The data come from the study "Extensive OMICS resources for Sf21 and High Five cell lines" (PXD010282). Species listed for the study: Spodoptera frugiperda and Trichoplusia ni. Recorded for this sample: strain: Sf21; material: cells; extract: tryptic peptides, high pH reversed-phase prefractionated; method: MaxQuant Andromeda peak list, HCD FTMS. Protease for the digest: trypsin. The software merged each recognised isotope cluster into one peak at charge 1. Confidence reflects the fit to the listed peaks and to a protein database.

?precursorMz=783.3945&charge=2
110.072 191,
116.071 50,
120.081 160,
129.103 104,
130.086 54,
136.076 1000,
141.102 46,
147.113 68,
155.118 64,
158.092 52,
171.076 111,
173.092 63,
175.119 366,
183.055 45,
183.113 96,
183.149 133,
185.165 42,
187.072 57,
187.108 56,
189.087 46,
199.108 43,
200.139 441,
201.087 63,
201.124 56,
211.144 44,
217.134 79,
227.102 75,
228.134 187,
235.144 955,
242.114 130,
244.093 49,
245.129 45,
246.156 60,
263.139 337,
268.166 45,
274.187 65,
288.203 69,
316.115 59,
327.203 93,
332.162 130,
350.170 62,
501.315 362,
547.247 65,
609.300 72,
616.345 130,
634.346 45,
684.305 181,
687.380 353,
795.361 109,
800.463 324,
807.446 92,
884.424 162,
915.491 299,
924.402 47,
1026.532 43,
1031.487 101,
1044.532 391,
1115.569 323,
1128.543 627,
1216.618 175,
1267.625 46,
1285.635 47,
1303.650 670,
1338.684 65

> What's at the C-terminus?
Arginine, written R.

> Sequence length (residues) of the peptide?
14 residues in total.

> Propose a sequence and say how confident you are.
YVSTAEDIADQVVR
Estimated confidence: secure

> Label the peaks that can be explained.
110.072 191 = ?,
116.071 50 = ?,
120.081 160 = ?,
129.103 104 = ?,
130.086 54 = ?,
136.076 1000 = immonium Y,
141.102 46 = ?,
147.113 68 = ?,
155.118 64 = ?,
158.092 52 = y1-NH3,
171.076 111 = ST-H2O internal,
173.092 63 = TA internal,
175.119 366 = y1,
183.055 45 = ?,
183.113 96 = ?,
183.149 133 = ?,
185.165 42 = ?,
187.072 57 = AD internal,
187.108 56 = VS internal,
189.087 46 = ST internal,
199.108 43 = ?,
200.139 441 = QV-CO internal,
201.087 63 = AE internal,
201.124 56 = ?,
211.144 44 = ?,
217.134 79 = ?,
227.102 75 = ?,
228.134 187 = QV internal,
235.144 955 = a2,
242.114 130 = ?,
244.093 49 = DQ internal,
245.129 45 = b2-H2O,
246.156 60 = ?,
263.139 337 = b2,
268.166 45 = ?,
274.187 65 = y2,
288.203 69 = ?,
316.115 59 = AED internal,
327.203 93 = QVV internal,
332.162 130 = b3-H2O,
350.170 62 = b3,
501.315 362 = y4,
547.247 65 = ?,
609.300 72 = ?,
616.345 130 = y5,
634.346 45 = ?,
684.305 181 = ?,
687.380 353 = y6,
795.361 109 = ?,
800.463 324 = y7,
807.446 92 = ?,
884.424 162 = ?,
915.491 299 = y8,
924.402 47 = ?,
1026.532 43 = y9-H2O,
1031.487 101 = ?,
1044.532 391 = y9,
1115.569 323 = y10,
1128.543 627 = ?,
1216.618 175 = y11,
1267.625 46 = ?,
1285.635 47 = y12-H2O,
1303.650 670 = y12,
1338.684 65 = ?

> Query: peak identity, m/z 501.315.
m/z: 501.315 | Ion: y4 | Description: the last 4 residues (QVVR), charge 1+